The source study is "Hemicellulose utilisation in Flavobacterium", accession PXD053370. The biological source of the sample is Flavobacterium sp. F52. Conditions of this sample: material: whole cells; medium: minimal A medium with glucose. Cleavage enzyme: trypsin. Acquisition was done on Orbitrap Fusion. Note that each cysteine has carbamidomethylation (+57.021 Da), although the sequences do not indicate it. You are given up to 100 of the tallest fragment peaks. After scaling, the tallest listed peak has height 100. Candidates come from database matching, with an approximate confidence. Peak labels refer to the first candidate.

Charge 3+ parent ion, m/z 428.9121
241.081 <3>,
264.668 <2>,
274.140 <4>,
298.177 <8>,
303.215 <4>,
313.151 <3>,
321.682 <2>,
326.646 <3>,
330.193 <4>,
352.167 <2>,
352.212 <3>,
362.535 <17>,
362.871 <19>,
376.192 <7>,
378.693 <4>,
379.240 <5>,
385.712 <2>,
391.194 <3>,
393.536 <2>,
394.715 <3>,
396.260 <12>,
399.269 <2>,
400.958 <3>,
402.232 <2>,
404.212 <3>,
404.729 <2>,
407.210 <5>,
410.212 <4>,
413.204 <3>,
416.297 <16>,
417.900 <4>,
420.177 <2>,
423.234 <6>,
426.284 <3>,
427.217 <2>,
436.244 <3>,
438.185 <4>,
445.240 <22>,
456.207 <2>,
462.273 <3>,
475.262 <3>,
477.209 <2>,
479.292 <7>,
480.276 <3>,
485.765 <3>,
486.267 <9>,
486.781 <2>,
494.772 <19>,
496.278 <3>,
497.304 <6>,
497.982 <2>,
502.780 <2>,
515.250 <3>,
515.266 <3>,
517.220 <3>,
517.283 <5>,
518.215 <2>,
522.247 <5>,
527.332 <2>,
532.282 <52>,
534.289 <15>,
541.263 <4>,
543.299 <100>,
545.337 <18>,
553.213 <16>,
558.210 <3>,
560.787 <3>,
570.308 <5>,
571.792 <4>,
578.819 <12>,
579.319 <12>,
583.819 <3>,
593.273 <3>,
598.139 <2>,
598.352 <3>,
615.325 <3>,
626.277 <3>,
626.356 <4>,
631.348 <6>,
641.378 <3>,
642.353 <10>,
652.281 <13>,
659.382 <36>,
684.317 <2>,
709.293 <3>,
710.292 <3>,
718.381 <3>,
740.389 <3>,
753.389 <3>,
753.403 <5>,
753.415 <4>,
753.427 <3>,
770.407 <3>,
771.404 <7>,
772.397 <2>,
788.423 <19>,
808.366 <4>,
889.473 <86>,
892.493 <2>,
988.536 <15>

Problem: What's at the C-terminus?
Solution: Residue: arginine (R).

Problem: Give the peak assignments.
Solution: 303.22 -> y2+, 416.30 -> y3+, 545.34 -> y4+, 659.38 -> y5+, 330.19 -> y5++, 788.42 -> y6+, 394.72 -> y6++, 988.54 -> y8+, 494.77 -> y8++, 543.30 -> y9++, 362.54 -> y9+++, 578.82 -> y10++, 497.30 -> b5+, 626.36 -> b6+, 740.39 -> b7+, 399.27 -> y3-NH3+, 527.33 -> y4-H2O+, 641.38 -> y5-H2O+, 642.35 -> y5-NH3+, 321.68 -> y5-NH3++, 770.41 -> y6-H2O+, 771.40 -> y6-NH3+, 385.71 -> y6-H2O++, 485.77 -> y8-H2O++, 486.27 -> y8-NH3++, 534.29 -> y9-H2O++, 570.31 -> y10-NH3++, 479.29 -> b5-H2O+, 480.28 -> b5-NH3+, 598.35 -> a6+, 423.23 -> parent-NH3+++, 298.18 -> int(PLS), 427.22 -> int(PLSE), 541.26 -> int(PLSEN), 362.87 -> y9+++ 13C, 579.32 -> y10++ 13C

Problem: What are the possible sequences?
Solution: KAPLSENELKR
Reliability: 99%
Another precursor seems to contribute: YHHDVVGVNSR, charge 3, m/z 428.21; its peaks: 376.19 -> y3+, 438.19 -> b3+, 475.26 -> y4+, 532.28 -> y5+, 553.21 -> b4+, 631.35 -> y6+, 652.28 -> b5+, 808.37 -> b7+